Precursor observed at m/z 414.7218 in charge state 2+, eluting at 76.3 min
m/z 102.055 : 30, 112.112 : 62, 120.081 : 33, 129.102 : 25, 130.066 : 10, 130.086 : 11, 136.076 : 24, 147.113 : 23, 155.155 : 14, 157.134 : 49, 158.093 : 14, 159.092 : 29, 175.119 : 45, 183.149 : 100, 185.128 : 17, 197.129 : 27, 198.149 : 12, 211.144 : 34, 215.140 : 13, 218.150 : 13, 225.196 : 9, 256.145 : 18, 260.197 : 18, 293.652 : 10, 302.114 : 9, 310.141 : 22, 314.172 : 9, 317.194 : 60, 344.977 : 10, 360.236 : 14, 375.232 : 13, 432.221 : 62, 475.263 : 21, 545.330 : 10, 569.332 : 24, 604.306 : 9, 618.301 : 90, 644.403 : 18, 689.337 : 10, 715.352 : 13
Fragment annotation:
y1	175.119
y3	317.194
y4	432.221
y5	618.301
y6	689.337
b2	211.144
y1-NH3	158.093
a1	112.112
a2	183.149
internal WD	302.114
W immonium	159.092
Assignment: [+26.0157]-LAWDAAR - 0.85
PTMs: an acetaldehyde adduct on the N-terminus
Precursor error: +0.1 ppm
Intensity explained: 50%
Backbone bonds with an ion: 5 of 6
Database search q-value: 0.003
Source protein: 97 kDa heat shock protein (101745384, A0A8R2C6R9)
Species: Bombyx mori
Measured neutral mass: 827.429 Da
Stretches of unproven order: none

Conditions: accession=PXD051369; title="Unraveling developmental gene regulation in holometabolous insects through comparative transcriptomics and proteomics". Sample origin: Bombyx mori. Conditions of this sample: material: whole animal; time: egg, freshly laid (white); stage: egg. The enzyme used for digestion was trypsin. Setup: Orbitrap Exploris 480, HCD.